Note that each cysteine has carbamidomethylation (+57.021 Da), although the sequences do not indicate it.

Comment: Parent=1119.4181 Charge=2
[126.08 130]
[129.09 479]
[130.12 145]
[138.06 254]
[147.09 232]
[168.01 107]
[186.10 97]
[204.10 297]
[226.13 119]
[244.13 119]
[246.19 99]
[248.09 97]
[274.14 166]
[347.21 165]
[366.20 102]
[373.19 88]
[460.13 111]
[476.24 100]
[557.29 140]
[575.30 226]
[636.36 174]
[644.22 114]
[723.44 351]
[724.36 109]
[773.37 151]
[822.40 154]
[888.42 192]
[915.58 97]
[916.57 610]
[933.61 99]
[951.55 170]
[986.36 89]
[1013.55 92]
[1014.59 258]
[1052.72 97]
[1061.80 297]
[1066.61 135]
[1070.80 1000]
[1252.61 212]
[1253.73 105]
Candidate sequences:
- DSDKES(ph)EDGEDEVSCETVK (probable)
- DS(ph)DKESEDGEDEVSCETVK (unlikely)
Modified residues: phosphorylation on S6
Calculated mass: 2236.8203 Da
Backbone bonds with an ion: 11 of 18
Protein match: Regulator of microtubule dynamics protein 3 (RMDN3, Q96TC7)
Residues: 188-206
Taxon: Homo sapiens
Precursor neutral mass: 2236.822 Da
Residues the ladder does not order: D1-E5, S6-D8, G9-E10
Marked peaks for the leading candidate:
- y1-H2O, 129.09
- y1, 147.09
- b2-NH3, 186.10
- y2, 246.19
- y3, 347.21
- y4, 476.24
- b5-H2O, 557.29
- b5, 575.30
- y5, 636.36
- b6-H3PO4 or b11(2+), 644.22
- y6, 723.44
- b7-H3PO4, 773.37
- y7, 822.40
- b8-H3PO4, 888.42
- y8, 951.55
- b8, 986.36
- y9, 1066.61
- prec-H3PO4(2+), 1070.80
- y11, 1252.61
- y11 M+1, 1253.73

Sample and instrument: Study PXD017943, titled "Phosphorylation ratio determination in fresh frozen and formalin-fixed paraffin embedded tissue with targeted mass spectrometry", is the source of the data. Sample species: Homo sapiens. The mass spectrometer was Orbitrap Fusion Lumos. The fragment scans are low resolution (about ±0.5 m/z).